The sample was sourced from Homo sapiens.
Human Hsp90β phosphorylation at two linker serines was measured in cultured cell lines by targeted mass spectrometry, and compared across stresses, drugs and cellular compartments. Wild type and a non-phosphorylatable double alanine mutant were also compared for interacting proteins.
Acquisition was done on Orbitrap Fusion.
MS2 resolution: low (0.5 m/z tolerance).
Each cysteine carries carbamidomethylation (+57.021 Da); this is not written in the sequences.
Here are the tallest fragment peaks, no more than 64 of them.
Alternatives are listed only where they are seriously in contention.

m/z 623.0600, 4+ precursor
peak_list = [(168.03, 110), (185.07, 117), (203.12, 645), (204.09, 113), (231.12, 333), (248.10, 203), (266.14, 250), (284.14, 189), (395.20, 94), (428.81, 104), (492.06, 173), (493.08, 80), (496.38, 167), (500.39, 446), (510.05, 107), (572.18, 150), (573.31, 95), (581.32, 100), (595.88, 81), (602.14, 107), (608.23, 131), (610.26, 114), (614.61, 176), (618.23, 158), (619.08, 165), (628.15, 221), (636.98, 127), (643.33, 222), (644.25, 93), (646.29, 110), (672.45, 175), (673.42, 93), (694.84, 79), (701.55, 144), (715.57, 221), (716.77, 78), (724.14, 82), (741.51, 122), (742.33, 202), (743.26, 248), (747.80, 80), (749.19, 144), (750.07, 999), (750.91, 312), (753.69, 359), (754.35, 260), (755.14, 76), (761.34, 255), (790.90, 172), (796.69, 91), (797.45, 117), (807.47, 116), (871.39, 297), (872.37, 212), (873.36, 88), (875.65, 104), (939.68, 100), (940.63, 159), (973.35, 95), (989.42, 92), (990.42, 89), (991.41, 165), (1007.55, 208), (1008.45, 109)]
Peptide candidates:
- TEDEK[Label:13C(6)15N(2)]EK[Label:13C(6)15N(2)]DPEEK[Label:13C(6)15N(2)]K[Label:13C(6)15N(2)]EVTEEEK[Label:13C(6)15N(2)]: 0.99
PTMs: a heavy SILAC label on K5, a heavy SILAC label on K7, a heavy SILAC label on K12, a heavy SILAC label on K13 and a heavy SILAC label on K20
Formula: C71[13C]30H165N15[15N]10O45
Explained intensity: 49%
Protein match: Histone deacetylase 1 (HDAC1, Q13547)
Residues: 445-464
Species: Homo sapiens
Precursor neutral mass: 2488.211 Da
Residues whose order the peaks leave open: T1-E2, D3-E6, E11-K12, T16-E18, E19-K20
Fragment ions: 284.14 y2, 643.33 y5, 742.33 y6, 871.39 y7, 1007.55 y8, 636.98 y10++, 701.55 y11++, 750.07 y12++, 500.39 y12+++, 807.47 y13++, 875.65 y14++, 753.69 y18+++, 231.12 b2, 991.41 b8, 496.38 b8++, 266.14 y2-H2O, 395.20 y3-H2O, 747.80 y18-H2O+++, 203.12 a2, 644.25 y5 isotope, 872.37 y7 isotope, 1008.45 y8 isotope